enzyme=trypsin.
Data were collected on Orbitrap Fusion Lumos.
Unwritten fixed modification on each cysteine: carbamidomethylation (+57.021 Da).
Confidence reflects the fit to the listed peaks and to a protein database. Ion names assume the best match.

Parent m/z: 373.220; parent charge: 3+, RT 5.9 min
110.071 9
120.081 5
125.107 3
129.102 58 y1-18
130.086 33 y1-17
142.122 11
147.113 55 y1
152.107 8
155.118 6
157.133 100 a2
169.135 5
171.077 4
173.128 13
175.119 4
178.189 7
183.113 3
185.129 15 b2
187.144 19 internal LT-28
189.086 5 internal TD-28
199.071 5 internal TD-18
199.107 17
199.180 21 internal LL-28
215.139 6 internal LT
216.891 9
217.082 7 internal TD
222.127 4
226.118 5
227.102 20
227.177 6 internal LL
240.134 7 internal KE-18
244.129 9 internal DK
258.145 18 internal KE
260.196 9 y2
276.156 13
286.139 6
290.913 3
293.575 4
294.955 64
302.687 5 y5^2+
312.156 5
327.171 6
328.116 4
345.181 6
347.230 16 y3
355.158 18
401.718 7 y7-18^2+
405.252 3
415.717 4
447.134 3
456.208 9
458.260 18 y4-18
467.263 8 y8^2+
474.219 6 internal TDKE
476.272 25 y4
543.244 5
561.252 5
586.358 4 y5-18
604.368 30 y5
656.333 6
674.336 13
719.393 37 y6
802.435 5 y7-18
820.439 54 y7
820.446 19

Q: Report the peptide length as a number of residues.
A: Residue count: 10.

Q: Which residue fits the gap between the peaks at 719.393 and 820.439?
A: Peak-to-peak difference 101.046; matches threonine (T), residue mass 101.048.

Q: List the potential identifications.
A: ALLTDKESLK
Match probability: 99%